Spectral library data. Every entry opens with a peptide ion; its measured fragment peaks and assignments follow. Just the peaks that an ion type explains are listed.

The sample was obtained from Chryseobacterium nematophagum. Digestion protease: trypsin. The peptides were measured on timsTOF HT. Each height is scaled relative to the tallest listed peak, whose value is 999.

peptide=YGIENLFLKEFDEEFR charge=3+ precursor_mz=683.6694
421.691 56 y6 2+
550.255 103 y8 2+
580.275 179 y4
671.333 47 y10-H2O 2+
677.995 150 parent-NH3 3+
695.299 94 y5
736.878 93 y11 2+
793.894 191 y12 2+
842.380 103 y6
914.973 131 y14 2+
932.485 91 b8-H2O
971.411 112 y7
1359.664 220 y10
1715.835 943 y13
1828.919 512 y14
1885.952 562 y15
2049.000 999 parent
Conf.: high, 99%

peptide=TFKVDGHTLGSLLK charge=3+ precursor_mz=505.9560
221.130 102 a2
499.956 109 parent-H2O 3+
517.337 397 y5
625.365 148 y12-H2O 2+
630.420 452 y6
731.468 511 y7
757.399 165 a7
785.398 225 b7
868.529 214 y8
886.445 173 b8
907.537 169 y9-H2O
925.551 290 y9
1022.564 189 y10-H2O
1040.580 527 y10
1121.629 232 y11-H2O
1125.573 351 b11-H2O
1139.650 657 y11
1143.585 278 b11
1267.739 999 y12
1414.815 336 y13
1515.861 287 parent
Conf.: high, 99%